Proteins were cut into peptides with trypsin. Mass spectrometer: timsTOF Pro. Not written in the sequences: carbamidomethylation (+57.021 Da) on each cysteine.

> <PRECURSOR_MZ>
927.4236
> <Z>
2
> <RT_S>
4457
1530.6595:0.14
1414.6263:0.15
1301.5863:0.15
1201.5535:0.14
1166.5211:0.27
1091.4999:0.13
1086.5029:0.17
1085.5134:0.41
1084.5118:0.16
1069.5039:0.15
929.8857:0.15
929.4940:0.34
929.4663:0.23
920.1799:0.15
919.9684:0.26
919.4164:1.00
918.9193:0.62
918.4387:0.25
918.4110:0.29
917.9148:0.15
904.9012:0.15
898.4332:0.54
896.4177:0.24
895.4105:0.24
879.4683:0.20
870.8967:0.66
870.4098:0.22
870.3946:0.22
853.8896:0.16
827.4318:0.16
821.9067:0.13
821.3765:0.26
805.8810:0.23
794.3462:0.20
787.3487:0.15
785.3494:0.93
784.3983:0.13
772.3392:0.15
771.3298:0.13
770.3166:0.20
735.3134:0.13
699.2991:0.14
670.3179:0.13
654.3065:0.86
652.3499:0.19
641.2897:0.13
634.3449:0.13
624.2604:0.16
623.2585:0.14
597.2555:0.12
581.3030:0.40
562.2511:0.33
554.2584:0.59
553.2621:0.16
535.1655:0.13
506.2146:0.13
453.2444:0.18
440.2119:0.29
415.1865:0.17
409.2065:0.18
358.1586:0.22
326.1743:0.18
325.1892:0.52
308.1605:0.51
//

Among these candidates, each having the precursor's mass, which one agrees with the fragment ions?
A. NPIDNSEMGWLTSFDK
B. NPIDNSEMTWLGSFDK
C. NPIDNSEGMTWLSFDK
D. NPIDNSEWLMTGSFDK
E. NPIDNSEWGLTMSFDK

NPIDNSEWLMTGSFDK (D). b and y ions that find a matching peak: 9 for A, 11 for B, 9 for C, 15 for D and 10 for E.

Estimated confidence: confident
Ion assignments: precursor-NH3 2+ isotope at 919.4164 | y7 at 785.3494 | y6 at 654.3065 | precursor-NH3 2+ at 918.9193 | b5 at 554.2584 | y8 at 898.4332 | b3 at 325.1892 | b3-NH3 at 308.1605 | precursor-H2O 2+ at 918.4110 | b4 at 440.2119 | y15 2+ at 870.3946 | b7 at 770.3166 | y3 at 409.2065 | y9 at 1084.5118 | y5 at 553.2621 | b6-NH3 at 624.2604 | y12 at 1414.6263 | b9 at 1069.5039 | b11 at 1301.5863 | y12-NH3 2+ at 699.2991 | b6 at 641.2897